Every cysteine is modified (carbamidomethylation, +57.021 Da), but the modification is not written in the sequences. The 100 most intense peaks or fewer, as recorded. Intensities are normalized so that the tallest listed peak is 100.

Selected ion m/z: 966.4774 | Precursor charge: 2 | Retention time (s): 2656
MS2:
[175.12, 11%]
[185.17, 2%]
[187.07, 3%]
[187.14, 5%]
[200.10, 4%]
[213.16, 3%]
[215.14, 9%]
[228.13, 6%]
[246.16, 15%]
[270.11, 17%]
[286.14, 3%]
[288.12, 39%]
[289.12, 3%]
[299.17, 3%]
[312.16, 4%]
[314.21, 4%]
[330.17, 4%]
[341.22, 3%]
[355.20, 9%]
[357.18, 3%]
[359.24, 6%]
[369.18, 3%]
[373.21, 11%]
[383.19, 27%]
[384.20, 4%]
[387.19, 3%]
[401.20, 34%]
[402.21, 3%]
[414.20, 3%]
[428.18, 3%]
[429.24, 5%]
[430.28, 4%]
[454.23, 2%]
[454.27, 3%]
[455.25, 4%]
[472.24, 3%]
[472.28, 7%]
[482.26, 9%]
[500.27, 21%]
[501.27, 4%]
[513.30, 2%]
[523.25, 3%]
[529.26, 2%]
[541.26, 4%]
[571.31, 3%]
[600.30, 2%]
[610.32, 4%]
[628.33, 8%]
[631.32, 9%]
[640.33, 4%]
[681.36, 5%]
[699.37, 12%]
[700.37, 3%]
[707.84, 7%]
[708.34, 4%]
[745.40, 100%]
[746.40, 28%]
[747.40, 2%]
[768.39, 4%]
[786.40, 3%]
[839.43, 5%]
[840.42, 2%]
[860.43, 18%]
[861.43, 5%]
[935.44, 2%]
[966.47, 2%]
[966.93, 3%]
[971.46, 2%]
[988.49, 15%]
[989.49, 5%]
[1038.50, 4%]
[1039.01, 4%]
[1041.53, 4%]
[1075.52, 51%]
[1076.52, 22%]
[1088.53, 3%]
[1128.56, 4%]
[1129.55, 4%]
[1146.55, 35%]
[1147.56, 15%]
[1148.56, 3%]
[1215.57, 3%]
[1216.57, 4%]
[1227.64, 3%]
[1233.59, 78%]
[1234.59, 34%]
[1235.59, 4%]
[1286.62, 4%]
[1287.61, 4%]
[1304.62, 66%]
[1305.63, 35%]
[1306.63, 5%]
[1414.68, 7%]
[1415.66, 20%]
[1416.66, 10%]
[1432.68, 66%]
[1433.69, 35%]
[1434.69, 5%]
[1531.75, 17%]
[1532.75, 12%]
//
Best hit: ADTLVQASASQDPW(+31.99)AIAR 90%
Modifications: dioxidation on W14
Molecular formula: C82H130N24O30
Share of listed intensity explained: 92%
Organism: Cupriavidus necator
Observed mass: 1930.940 Da
Residues whose order the peaks leave open: A1-D2, P13-W14
Marked peaks:
175.12 → y1
185.17 → internal-LV-CO
187.07 → b2
187.14 → internal-TL-CO
200.10 → internal-QA
213.16 → internal-LV
215.14 → internal-TL
228.13 → internal-VQ
246.16 → y2
270.11 → b3-H2O
288.12 → b3
289.12 → b3 13C
299.17 → internal-VQA
312.16 → internal-DTL-H2O
314.21 → internal-TLV
330.17 → internal-DTL
341.22 → internal-LVQ
359.24 → y3
373.21 → a4
383.19 → b4-H2O
384.20 → b4-H2O 13C
401.20 → b4
402.21 → b4 13C
428.18 → internal-SQDP
429.24 → internal-DTLV
430.28 → y4
472.28 → a5
482.26 → b5-H2O
500.27 → b5
501.27 → b5 13C
529.26 → y9-H2O^2
610.32 → b6-H2O
628.33 → b6
631.32 → y5-NH3
681.36 → b7-H2O
699.37 → b7
700.37 → b7 13C
707.84 → y13-H2O^2
708.34 → y13-H2O^2 13C
745.40 → y6
746.40 → y6 13C
747.40 → y6 13C2
768.39 → b8-H2O
786.40 → b8
839.43 → b9-H2O
840.42 → b9-H2O 13C
860.43 → y7
861.43 → y7 13C
971.46 → y8-NH3
988.49 → y8
989.49 → y8 13C
1075.52 → y9
1076.52 → y9 13C
1146.55 → y10
1147.56 → y10 13C
1148.56 → y10 13C2
1215.57 → y11-H2O
1216.57 → y11-NH3
1233.59 → y11
1234.59 → y11 13C
1235.59 → y11 13C2
1286.62 → y12-H2O
1304.62 → y12
1305.63 → y12 13C
1306.63 → y12 13C2
1414.68 → y13-H2O
1415.66 → y13-NH3
1416.66 → y13-NH3 13C
1432.68 → y13
1433.69 → y13 13C
1434.69 → y13 13C2
1531.75 → y14
1532.75 → y14 13C

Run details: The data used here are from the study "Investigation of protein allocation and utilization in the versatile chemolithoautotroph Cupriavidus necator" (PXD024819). organism=Cupriavidus necator H16. Sample details: strain: H16 (DSM 428); genome: GCA_000009285.2; material: whole cells; setting: chemostat steady state; medium: minimal medium, ammonium limitation (fructose carbon source); dilution rate: 0.25 per hour. Enzyme: trypsin. Instrument: Q Exactive HF (fragmentation by HCD).